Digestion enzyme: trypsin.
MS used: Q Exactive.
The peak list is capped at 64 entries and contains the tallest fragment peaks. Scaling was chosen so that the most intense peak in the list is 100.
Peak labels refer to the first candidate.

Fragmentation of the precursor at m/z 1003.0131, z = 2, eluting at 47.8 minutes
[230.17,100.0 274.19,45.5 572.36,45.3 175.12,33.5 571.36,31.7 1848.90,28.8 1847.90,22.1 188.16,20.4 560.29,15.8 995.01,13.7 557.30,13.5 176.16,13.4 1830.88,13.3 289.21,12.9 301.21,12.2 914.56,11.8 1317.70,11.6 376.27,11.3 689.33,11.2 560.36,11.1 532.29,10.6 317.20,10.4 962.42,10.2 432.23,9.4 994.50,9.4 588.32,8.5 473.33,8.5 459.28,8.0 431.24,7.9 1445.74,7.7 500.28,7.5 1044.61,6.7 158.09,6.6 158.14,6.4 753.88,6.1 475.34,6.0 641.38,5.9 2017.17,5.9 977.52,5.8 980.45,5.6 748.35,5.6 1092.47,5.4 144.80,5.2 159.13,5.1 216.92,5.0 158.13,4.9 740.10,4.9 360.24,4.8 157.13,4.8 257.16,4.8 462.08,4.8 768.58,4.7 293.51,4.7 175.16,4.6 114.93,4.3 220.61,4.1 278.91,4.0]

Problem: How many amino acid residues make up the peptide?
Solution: Peptide length = 14 residues.

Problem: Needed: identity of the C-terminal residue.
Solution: It is arginine (R).

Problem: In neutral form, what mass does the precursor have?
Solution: A neutral mass of 2004.012 Da follows from (m/z − 1.00728) × 2.

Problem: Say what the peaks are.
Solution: y1 +R 175.12, y2 +V 274.19, y4 +PE 500.28, y5 +G 557.30, y6 +K(tmt) 914.56, y11 1445.74, b1 +(tmt)-S 317.20, b2 +N 431.24, b3 +E 560.29, b4 +E 689.33, b7 +GSE 962.42, y1-NH3 158.09, y2-NH3 257.16, a1 289.21, a3 532.29, parent-NH3^2 994.50, int(EK(tmt)GP) 641.38, cleaved tag 230.17, parent-NH3^2 isotope 995.01

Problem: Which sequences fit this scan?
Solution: (tmt)-SNEEGSEEK(tmt)GPEVR, almost certain

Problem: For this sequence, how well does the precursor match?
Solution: The theoretical m/z is 1003.0156, which gives an error of -2.4 ppm.

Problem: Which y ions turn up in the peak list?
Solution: y1, y2, y4, y5, y6 and y11.

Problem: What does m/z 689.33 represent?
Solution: m/z 689.33 represents b4, namely the first 4 residues (SNEE), charge 1+.